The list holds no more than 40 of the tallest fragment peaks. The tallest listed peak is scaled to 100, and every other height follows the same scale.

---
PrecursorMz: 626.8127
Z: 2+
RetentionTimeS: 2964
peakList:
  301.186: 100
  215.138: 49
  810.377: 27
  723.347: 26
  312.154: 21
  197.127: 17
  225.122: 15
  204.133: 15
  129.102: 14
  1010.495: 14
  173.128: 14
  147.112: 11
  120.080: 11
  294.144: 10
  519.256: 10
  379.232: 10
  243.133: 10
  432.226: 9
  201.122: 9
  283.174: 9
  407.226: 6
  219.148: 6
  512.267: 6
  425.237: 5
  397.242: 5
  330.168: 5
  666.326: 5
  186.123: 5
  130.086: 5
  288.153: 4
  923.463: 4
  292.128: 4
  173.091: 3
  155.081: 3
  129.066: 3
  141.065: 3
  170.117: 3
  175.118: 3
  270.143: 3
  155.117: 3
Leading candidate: ELSLSGFSMPGK
Confidence in the match: 99%
Modifications: none; Elemental formula: C55H89N13O18S; Precursor error: -4.8 ppm; Cleavages seen: 10 of 11; Source protein: RWD domain-containing protein 2B (RWDD2B, P57060); Location: 212-223; Residues whose order the peaks leave open: E1-L2
Annotation:
147.112: y(1)+
204.133: y(2)+
301.186: y(3)+
432.226: y(4)+
519.256: y(5)+
666.326: y(6)+
723.347: y(7)+
810.377: y(8)+
923.463: y(9)+
1010.495: y(10)+
243.133: b(2)+
330.168: b(3)+
129.102: y(1)-H2O+
130.086: y(1)-NH3+
186.123: y(2)-H2O+
283.174: y(3)-H2O+
225.122: b(2)-H2O+
312.154: b(3)-H2O+
425.237: b(4)-H2O+
512.267: b(5)-H2O+
215.138: a(2)+
155.081: int(PG)
173.128: int(LS-CO)
201.122: int(LS)
270.143: int(SLS-H2O)
288.153: int(SLS)
292.128: int(SGF)
120.080: immonium F

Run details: Biological source: Homo sapiens. Proteolysis: trypsin. Fragmentation: HCD.